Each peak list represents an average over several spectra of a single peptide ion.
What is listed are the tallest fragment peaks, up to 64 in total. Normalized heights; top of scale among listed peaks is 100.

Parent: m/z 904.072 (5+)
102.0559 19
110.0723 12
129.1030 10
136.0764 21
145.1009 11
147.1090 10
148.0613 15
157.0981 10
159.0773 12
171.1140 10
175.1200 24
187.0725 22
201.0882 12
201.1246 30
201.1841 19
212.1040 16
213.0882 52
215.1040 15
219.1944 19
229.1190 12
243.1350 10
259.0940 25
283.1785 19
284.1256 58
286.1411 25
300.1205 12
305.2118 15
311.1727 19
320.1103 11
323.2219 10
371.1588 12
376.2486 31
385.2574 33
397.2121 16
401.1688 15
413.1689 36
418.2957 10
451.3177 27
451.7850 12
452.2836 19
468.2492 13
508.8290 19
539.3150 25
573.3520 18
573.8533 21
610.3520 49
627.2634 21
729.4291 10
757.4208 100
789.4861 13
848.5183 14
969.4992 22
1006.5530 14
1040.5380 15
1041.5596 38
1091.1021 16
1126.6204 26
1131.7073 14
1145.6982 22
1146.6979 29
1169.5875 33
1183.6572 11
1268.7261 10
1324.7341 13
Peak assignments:
* 175.1200 = y1
* 385.2574 = y3
* 848.5183 = y7
* 1131.7073 = y10
* 1041.5596 = y18^2
* 1091.1021 = y19^2
* 1126.6204 = y20^2
* 1324.7341 = y24^2
* 376.2486 = b1
* 539.3150 = b2
* 610.3520 = b3
* 757.4208 = b4
* 969.4992 = b6
* 1040.5380 = b7
* 1169.5875 = b8
* 729.4291 = a4
* 284.1256 = internal PDA
* 286.1411 = internal VDA
* 300.1205 = internal SPD
* 371.1588 = internal SPDA
* 397.2121 = internal PDAL
* 401.1688 = internal DAVD
* 413.1689 = internal PDAE
* 468.2492 = internal PDALA
* 627.2634 = internal PDAEVD
* 102.0559 = imm E
* 110.0723 = imm H
* 136.0764 = imm Y
* 305.2118 = tag ion
Possible identities:
* [+304.2054]-AYAFPDAEVDAVDISPDALAVAEQNIEEHGLIHNVIPIR: high, 90%
Modifications: an iTRAQ 8-plex tag on the N-terminus | Taxon: Escherichia coli

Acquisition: Sample origin: Escherichia coli. Fragmented by HCD.